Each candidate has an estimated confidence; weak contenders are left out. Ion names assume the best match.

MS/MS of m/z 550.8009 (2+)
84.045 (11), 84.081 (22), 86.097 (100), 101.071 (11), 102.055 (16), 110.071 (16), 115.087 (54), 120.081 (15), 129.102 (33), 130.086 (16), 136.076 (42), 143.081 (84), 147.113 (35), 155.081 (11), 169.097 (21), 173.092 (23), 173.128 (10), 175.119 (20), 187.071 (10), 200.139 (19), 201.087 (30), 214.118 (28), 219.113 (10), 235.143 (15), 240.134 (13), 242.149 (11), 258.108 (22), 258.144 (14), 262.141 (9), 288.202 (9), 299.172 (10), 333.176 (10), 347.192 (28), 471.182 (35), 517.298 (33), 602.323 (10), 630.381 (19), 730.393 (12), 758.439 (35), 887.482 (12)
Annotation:
147.113  y1
347.192  y3
517.298  y5
630.381  y6
758.439  y8
887.482  y9
143.081  b2
214.118  b3
129.102  y1-H2O
130.086  y1-NH3
258.144  y2-H2O
115.087  a2
173.092  internal-AE-CO
187.071  internal-EG
201.087  internal-AE
242.149  internal-GAI
258.108  internal-AEG
299.172  internal-GAIG
84.045  immonium E-H2O
84.081  immonium K-NH3
86.097  immonium L/I
102.055  immonium E
Candidates, best first:
1. AAAEGAIGIAEK | 0.99
PTMs: none
Intensity explained: 69%
Neutral mass: 1099.587 Da
Stretches of unproven order: G5-A6, G8-I9, A10-E11

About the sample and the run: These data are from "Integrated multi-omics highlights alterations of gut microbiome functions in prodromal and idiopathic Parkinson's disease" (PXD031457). Sample conditions: organism: human gut metagenome; material: feces. The digesting enzyme was trypsin. Mass spectrometer: Q Exactive HF.